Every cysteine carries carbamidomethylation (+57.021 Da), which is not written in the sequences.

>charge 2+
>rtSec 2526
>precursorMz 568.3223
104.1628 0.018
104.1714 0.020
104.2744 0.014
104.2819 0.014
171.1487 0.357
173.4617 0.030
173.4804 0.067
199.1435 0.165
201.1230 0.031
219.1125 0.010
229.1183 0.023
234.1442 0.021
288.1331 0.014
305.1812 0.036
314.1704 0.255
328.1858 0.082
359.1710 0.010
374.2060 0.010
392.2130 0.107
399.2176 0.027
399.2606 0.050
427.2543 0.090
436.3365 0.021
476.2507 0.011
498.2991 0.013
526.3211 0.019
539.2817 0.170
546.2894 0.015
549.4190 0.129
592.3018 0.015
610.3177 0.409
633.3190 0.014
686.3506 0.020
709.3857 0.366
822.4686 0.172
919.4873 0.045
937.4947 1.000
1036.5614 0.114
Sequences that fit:
1) VVDLVAFSASK - 99%
PTMs: none
Explained intensity: 89%
Backbone bonds with an ion: 9 of 10
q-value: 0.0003
Ions assigned: 234.14: y2, 305.18: y3, 392.21: y4, 539.28: y5, 610.32: y6, 709.39: y7, 822.47: y8, 937.49: y9, 1036.56: y10, 199.14: b2, 314.17: b3, 427.25: b4, 526.32: b5, 374.21: y4-H2O, 592.30: y6-H2O, 919.49: y9-H2O, 171.15: a2, 399.26: a4, 201.12: int. DL-CO, 219.11: int. AF, 229.12: int. DL, 328.19: int. VDL

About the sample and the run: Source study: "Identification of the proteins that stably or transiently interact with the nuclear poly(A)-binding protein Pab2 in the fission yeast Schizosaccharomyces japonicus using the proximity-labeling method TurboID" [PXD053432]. Organism: Schizosaccharomyces japonicus. Cells lysed in RIPA buffer; biotinylated proteins captured on streptavidin beads, trypsin-digested, desalted on SOLAµ plates; label-free nanoLC-MS/MS (Easy-nLC 1200, 60-min C18 gradient) on Orbitrap Fusion; MaxQuant search. Sample conditions: material: vegetative cells; genotype: Pab2-TurboID fusion; treatment: bait: Pab2-TurboID proximity labeling; extract: streptavidin enrichment of biotinylated proteins. The protein sample was treated with trypsin for digestion. MS2 spectra: HCD, acquired on Orbitrap Fusion.